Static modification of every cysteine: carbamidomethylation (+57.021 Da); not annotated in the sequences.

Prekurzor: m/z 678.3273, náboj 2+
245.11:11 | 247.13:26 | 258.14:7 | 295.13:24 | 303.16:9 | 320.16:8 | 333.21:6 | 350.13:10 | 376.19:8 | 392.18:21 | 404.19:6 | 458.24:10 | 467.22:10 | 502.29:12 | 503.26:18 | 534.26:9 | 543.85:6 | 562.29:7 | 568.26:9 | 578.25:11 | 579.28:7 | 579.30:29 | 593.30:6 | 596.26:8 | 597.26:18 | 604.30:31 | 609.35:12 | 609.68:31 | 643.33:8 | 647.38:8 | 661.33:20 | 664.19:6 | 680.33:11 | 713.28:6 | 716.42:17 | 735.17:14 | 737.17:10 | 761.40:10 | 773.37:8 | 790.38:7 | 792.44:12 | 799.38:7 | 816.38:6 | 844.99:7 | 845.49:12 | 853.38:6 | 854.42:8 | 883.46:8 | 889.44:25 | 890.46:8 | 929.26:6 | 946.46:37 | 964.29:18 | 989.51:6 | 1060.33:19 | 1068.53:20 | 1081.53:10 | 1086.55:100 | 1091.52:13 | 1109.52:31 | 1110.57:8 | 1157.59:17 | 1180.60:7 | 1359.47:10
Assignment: FAGQVTGVEGYVE, 99%
Elemental formula: C61H90N14O21
Calculated monoisotopic mass: 1354.6405 Da
Protein: Methylenetetrahydrofolate--tRNA-(uracil-5-)-methyltransferase TrmFO (trmFO, Q9A566)
Taxon: Caulobacter vibrioides
Observed mass: 1354.640 Da
Cleavage: one end was not made by the enzyme
Fragment assignments:
247.13 → y2+
467.22 → y4+
596.26 → y5+
853.38 → y8+
404.19 → b4+
503.26 → b5+
604.30 → b6+
661.33 → b7+
889.44 → b9+
946.46 → b10+
1109.52 → b11+
392.18 → y3-H2O+
578.25 → y5-H2O+
643.33 → b7-H2O+
1091.52 → b11-H2O+
1081.53 → a11+
320.16 → GYV internal
350.13 → EGY internal

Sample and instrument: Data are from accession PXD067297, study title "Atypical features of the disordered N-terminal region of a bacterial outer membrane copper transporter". Sample: Caulobacter vibrioides NA1000. Sample details: strain: NA1000; medium: PYE. The protease here was trypsin. Instrument for these spectra: timsTOF Pro.